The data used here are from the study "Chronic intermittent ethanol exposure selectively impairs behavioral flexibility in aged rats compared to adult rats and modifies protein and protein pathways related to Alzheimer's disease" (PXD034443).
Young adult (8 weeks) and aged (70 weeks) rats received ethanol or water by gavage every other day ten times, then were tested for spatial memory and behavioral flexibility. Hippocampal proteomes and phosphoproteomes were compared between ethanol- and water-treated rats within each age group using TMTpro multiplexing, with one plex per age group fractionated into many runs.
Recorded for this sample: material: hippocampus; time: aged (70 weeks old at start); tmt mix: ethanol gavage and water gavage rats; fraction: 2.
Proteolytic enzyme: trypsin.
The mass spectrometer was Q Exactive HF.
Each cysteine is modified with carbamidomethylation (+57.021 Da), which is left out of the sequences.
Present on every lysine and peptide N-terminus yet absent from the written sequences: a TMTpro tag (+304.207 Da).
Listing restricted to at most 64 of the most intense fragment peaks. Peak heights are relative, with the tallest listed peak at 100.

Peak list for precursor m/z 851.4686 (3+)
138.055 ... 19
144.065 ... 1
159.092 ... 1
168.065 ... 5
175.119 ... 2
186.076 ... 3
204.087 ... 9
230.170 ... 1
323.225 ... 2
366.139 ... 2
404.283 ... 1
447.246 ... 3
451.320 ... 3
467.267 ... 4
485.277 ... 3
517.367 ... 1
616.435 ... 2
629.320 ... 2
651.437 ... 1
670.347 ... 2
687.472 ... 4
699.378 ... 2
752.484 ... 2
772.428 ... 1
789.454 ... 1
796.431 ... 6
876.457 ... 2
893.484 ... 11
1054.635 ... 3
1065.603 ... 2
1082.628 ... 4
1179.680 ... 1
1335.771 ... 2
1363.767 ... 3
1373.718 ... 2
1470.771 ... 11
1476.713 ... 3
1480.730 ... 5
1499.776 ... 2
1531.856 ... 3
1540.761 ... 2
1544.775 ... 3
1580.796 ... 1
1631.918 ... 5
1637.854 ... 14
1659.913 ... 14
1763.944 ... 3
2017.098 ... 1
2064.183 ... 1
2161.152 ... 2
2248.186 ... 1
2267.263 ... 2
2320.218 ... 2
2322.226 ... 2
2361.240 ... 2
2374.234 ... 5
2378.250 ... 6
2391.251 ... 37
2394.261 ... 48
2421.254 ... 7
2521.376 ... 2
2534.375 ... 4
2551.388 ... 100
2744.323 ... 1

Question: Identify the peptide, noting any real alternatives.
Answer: SSGPRPPVPPSPAQPPPGVSPSR
Probability correct: 99%

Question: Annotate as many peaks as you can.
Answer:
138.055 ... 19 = unassigned
144.065 ... 1 = unassigned
159.092 ... 1 = unassigned
168.065 ... 5 = unassigned
175.119 ... 2 = y1+
186.076 ... 3 = unassigned
204.087 ... 9 = unassigned
230.170 ... 1 = unassigned
323.225 ... 2 = unassigned
366.139 ... 2 = unassigned
404.283 ... 1 = unassigned
447.246 ... 3 = y9++
451.320 ... 3 = unassigned
467.267 ... 4 = unassigned
485.277 ... 3 = unassigned
517.367 ... 1 = unassigned
616.435 ... 2 = unassigned
629.320 ... 2 = unassigned
651.437 ... 1 = unassigned
670.347 ... 2 = unassigned
687.472 ... 4 = unassigned
699.378 ... 2 = y7+
752.484 ... 2 = unassigned
772.428 ... 1 = b5-NH3+
789.454 ... 1 = b5+
796.431 ... 6 = y8+
876.457 ... 2 = y9-NH3+
893.484 ... 11 = y9+
1054.635 ... 3 = a8+
1065.603 ... 2 = b8-NH3+
1082.628 ... 4 = b8+
1179.680 ... 1 = b9+
1335.771 ... 2 = a11+
1363.767 ... 3 = b11+
1373.718 ... 2 = y14+
1470.771 ... 11 = y15+
1476.713 ... 3 = unassigned
1480.730 ... 5 = unassigned
1499.776 ... 2 = unassigned
1531.856 ... 3 = b13+
1540.761 ... 2 = unassigned
1544.775 ... 3 = unassigned
1580.796 ... 1 = unassigned
1631.918 ... 5 = a14+
1637.854 ... 14 = unassigned
1659.913 ... 14 = b14+
1763.944 ... 3 = y18+
2017.098 ... 1 = y20+
2064.183 ... 1 = unassigned
2161.152 ... 2 = y22+
2248.186 ... 1 = unassigned
2267.263 ... 2 = unassigned
2320.218 ... 2 = unassigned
2322.226 ... 2 = unassigned
2361.240 ... 2 = b22-NH3+
2374.234 ... 5 = unassigned
2378.250 ... 6 = unassigned
2391.251 ... 37 = unassigned
2394.261 ... 48 = unassigned
2421.254 ... 7 = unassigned
2521.376 ... 2 = unassigned
2534.375 ... 4 = unassigned
2551.388 ... 100 = unassigned
2744.323 ... 1 = unassigned

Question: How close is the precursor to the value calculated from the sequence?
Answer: Using the theoretical m/z of 851.4683, one obtains an error of +0.3 ppm.